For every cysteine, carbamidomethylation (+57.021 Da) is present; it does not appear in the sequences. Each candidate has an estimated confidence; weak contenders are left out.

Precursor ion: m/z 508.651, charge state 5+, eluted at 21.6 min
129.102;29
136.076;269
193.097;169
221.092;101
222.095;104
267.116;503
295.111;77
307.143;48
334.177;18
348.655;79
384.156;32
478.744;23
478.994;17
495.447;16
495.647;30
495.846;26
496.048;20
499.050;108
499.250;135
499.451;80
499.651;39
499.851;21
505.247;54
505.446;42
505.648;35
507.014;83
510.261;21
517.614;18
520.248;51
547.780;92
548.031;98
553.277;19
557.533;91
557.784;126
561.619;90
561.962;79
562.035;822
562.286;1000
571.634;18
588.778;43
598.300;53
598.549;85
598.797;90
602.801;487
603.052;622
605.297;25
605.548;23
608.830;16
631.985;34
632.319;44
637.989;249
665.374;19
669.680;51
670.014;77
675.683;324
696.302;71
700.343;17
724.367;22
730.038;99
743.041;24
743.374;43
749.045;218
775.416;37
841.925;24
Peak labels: {"307.143": "y2+", "696.302": "y5+", "348.655": "y5++", "520.248": "y9++", "588.778": "y10++", "841.925": "y14++", "561.619": "y14+++", "637.989": "y16+++", "675.683": "y17+++", "730.038": "y18+++", "749.045": "y19+++", "295.111": "b2+", "129.102": "y1-H2O+", "267.116": "a2+", "505.247": "p-NH3^5", "334.177": "int(GYL)", "384.156": "int(YGY)", "136.076": "Y immonium", "505.446": "p-NH3^5 iso1", "505.648": "p-NH3^5 iso2"}
ID: MYGYLTQHQKIHTGGKPYECK
Assignment confidence: 90%
Mods: only the fixed ones
Backbone bonds with an ion: 9 of 20
Precursor neutral mass: 2538.219 Da
Residues the ladder does not order: M1-Y2, T6-Q7, H8-I11, T13-K16, P17-E19, C20-K21

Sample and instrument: Conditions of this sample: run type: standard. Fragment ions were generated by HCD. These are synthetic peptides, not a digest.